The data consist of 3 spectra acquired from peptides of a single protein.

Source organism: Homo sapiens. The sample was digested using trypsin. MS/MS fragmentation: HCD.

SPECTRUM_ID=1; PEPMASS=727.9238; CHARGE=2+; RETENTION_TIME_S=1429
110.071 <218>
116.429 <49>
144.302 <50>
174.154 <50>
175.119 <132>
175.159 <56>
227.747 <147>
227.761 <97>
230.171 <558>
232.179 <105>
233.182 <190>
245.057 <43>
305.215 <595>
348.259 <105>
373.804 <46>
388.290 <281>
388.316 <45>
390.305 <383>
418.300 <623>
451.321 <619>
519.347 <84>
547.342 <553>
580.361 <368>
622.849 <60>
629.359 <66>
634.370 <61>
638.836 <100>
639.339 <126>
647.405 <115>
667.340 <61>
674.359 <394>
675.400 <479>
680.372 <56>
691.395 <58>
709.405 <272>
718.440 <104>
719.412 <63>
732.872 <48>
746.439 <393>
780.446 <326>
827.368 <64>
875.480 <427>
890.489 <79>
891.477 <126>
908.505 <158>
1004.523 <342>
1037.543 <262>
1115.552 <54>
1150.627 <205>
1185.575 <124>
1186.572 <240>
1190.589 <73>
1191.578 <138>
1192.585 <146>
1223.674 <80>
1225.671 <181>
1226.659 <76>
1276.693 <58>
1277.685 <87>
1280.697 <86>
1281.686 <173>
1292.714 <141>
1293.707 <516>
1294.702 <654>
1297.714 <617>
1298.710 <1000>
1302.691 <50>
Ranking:
  (tmtpro)-LEQAEEK(tmtpro) (99%)
Annotated peaks: tag ion = 305.215, a1+ = 390.305, b1+ = 418.300, y1+ = 451.321, a2+ = 519.347, b2+ = 547.342, y2+ = 580.361, a3+ = 647.405, b3+ = 675.400, y3-H2O+ = 691.395, y3+ = 709.405, a4+ = 718.440, precursor-NH3++ = 719.412, b4+ = 746.439, y4+ = 780.446, b5+ = 875.480, y5-H2O+ = 890.489, y5-NH3+ = 891.477, y5+ = 908.505, b6+ = 1004.523, y6+ = 1037.543

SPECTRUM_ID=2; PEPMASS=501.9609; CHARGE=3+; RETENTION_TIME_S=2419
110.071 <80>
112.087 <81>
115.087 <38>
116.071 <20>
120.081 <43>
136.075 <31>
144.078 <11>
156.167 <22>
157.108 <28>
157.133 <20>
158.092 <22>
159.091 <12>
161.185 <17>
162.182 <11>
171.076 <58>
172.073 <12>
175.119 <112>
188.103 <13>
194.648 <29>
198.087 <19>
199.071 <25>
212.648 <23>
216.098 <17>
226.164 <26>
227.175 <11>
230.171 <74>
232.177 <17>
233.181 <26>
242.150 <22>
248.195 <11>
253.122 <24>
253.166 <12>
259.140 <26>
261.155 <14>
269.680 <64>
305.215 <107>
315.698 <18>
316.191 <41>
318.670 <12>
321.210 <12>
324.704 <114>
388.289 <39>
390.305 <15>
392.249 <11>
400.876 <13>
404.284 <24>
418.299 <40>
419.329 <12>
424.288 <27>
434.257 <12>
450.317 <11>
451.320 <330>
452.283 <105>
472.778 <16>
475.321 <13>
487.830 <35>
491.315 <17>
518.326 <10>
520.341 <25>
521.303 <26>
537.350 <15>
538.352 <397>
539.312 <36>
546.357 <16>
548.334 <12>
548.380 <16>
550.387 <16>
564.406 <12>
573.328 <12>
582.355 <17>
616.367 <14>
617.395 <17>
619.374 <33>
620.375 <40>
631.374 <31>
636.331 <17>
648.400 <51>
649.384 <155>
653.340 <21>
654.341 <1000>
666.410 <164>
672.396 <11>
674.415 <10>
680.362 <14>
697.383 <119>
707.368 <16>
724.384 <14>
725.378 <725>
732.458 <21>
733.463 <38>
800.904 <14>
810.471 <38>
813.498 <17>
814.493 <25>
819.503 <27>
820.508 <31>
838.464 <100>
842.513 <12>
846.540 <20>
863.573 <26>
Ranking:
  (tmtpro)-FSDAIQSK(tmtpro) (99%)
Annotated peaks: imm F = 120.081, internal-QS-CO = 188.103, internal-QS-H2O = 198.087, internal-QS = 216.098, y1++ = 226.164, internal-IQ = 242.150, y2++ = 269.680, tag ion = 305.215, y3-H2O++ = 324.704, a1+ = 424.288, y1+ = 451.320, b1+ = 452.283, y2-H2O+ = 520.341, b2-H2O+ = 521.303, y2+ = 538.352, b2+ = 539.312, b3-H2O+ = 636.331, y3-H2O+ = 648.400, y3-NH3+ = 649.384, b3+ = 654.341, y3+ = 666.410, a4+ = 697.383, b4-H2O+ = 707.368, b4+ = 725.378, a5+ = 810.471, b5+ = 838.464

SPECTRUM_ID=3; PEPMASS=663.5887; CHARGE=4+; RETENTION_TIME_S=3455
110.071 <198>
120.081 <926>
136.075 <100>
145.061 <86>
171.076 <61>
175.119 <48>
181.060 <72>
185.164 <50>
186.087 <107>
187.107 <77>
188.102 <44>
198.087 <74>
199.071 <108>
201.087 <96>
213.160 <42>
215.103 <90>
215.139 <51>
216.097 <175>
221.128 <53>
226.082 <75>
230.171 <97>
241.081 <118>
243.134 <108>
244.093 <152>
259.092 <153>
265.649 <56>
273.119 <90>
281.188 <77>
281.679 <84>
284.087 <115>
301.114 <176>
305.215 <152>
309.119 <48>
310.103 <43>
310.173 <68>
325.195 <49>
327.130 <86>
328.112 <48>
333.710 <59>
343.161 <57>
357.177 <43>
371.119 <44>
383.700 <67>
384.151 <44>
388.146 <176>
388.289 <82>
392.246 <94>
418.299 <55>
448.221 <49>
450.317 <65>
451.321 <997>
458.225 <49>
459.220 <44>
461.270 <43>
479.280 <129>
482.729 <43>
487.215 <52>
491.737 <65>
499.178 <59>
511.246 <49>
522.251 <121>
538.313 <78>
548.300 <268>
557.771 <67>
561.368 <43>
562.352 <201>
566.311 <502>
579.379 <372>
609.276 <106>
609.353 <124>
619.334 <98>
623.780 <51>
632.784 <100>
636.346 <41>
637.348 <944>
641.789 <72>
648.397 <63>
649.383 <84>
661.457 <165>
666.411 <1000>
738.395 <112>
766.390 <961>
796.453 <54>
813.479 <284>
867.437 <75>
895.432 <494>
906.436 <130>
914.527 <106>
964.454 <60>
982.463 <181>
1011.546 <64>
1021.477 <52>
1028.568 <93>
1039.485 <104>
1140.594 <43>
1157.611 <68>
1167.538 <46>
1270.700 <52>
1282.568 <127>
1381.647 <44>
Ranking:
  (tmtpro)-SSSAEESGQDVLENTFSQK(tmtpro) (99%)
Annotated peaks: imm F = 120.081, internal-SG = 145.061, internal-VL-CO = 185.164, internal-GQ = 186.087, internal-DV-CO = 187.107, internal-NT-CO = 188.102, internal-NT-H2O = 198.087, internal-AE = 201.087, internal-VL = 213.160, internal-DV = 215.103, internal-LE-CO = 215.139, internal-NT = 216.097, internal-EE-H2O = 241.081, internal-LE = 243.134, internal-QD = 244.093, internal-EE = 259.092, internal-SGQ = 273.119, y2-NH3++ = 281.679, internal-GQD = 301.114, tag ion = 305.215, y3-NH3++ = 325.195, y3++ = 333.710, internal-QDV = 343.161, internal-LEN = 357.177, internal-SGQD = 388.146, b1+ = 392.246, y1+ = 451.321, internal-LENT = 458.225, b2-H2O+ = 461.270, b2+ = 479.280, a3+ = 538.313, b3-H2O+ = 548.300, y2-H2O+ = 561.368, y2-NH3+ = 562.352, b3+ = 566.311, y2+ = 579.379, a4+ = 609.353, b4-H2O+ = 619.334, b4+ = 637.348, y3-H2O+ = 648.397, y3-NH3+ = 649.383, y3+ = 666.411, a5+ = 738.395, b5+ = 766.390, y4-NH3+ = 796.453, y4+ = 813.479, a6+ = 867.437, b6+ = 895.432, y5+ = 914.527, b7-H2O+ = 964.454, b7+ = 982.463, y6-NH3+ = 1011.546, b8-H2O+ = 1021.477, y6+ = 1028.568, b8+ = 1039.485, y7-NH3+ = 1140.594, y7+ = 1157.611, b9+ = 1167.538, y8+ = 1270.700, b10+ = 1282.568, b11+ = 1381.647

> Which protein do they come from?
Golgin subfamily B member 1 (GOLGB1, Q14789).